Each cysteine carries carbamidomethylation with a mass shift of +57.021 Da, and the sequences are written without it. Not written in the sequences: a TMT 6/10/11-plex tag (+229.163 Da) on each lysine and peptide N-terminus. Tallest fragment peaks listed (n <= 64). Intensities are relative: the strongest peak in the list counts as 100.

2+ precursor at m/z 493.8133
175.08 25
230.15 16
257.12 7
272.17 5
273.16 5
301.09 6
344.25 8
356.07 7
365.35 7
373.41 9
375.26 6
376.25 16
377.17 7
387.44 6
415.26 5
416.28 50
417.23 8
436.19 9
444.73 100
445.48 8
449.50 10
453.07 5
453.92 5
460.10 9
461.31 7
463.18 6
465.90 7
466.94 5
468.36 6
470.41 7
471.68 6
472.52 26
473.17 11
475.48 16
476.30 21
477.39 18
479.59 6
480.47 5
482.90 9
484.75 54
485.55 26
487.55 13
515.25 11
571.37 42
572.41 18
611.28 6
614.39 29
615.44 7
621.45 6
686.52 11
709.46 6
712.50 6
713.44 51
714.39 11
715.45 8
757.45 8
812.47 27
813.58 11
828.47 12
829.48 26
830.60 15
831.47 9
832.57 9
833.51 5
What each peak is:
175.08 → y1 +R
571.37 → y5
686.52 → y6 +D
301.09 → b1 +A
416.28 → b2 +D
515.25 → b3 +V
614.39 → b4 +V
713.44 → b5 +V
812.47 → b6 +V
257.12 → y2-17
273.16 → a1
484.75 → p-18(2+)
417.23 → b2 iso1
572.41 → y5 iso1
615.44 → b4 iso1
714.39 → b5 iso1
813.58 → b6 iso1
Candidates:
  ADVVVVR | 0.99
Monoisotopic mass: 985.6123 Da | Precursor error: -0.3 ppm | Cleavages seen: 6 of 6 | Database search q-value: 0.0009 | Source protein: Transmembrane protein 200A (TMEM200A, Q86VY9) | Location: 46-52 | Taxon: Homo sapiens | Observed mass: 985.612 Da | Stretches of unproven order: none

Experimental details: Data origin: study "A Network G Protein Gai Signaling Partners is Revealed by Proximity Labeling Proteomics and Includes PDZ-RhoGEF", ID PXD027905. The sample under study is from Homo sapiens. Digestion: trypsin. Tandem mass spectra were obtained on Orbitrap Fusion by means of CID fragmentation. The fragment scans are low resolution (about ±0.5 m/z).